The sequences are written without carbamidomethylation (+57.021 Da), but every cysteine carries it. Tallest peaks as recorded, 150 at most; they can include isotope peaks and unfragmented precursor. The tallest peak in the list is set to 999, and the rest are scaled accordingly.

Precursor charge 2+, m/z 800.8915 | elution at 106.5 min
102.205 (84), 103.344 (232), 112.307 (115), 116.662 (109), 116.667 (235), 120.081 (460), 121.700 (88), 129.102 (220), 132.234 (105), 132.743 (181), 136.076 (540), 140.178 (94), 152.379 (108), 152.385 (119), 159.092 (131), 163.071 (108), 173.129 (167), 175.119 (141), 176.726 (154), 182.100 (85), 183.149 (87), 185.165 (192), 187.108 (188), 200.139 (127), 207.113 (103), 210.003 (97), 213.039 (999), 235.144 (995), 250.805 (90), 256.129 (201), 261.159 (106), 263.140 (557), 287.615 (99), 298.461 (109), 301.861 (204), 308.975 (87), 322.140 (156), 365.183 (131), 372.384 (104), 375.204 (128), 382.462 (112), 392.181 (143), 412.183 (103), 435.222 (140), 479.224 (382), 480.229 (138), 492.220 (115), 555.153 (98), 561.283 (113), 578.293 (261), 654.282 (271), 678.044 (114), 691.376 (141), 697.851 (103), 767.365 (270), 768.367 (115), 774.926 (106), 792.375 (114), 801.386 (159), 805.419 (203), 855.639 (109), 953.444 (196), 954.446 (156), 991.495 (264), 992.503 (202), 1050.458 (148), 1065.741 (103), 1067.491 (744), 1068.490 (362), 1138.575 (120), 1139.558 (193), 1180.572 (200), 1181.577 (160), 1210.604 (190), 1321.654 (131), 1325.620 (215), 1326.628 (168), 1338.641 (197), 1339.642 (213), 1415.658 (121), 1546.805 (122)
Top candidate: YVEAFWNLVNW(diox)K
Reliability: fairly high, 90%
Modifications: dioxidation on W11
Elemental formula: C78H105N17O20
Calculated monoisotopic mass: 1599.7722 Da
Error: -2.3 ppm
Share of listed intensity explained: 35%
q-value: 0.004
Measured neutral mass: 1599.768 Da
Residues whose order the peaks leave open: Y1-V2, W11-K12
Matched peaks:
y2: 365.18
y3: 479.22
y4: 578.29
y5: 691.38
y6: 805.42
y7: 991.50
y8: 1138.58
y10: 1338.64
b2: 263.14
b3: 392.18
y1-18: 129.10
a2: 235.14
prec-17(2+): 792.38
int FWNL: 561.28
Imm-F: 120.08
Imm-Y: 136.08
Imm-W: 159.09
y3 isotope: 480.23
y7 isotope: 992.50
y10 isotope: 1339.64

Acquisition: The proteins had been digested by trypsin. Recorded on Q Exactive HF.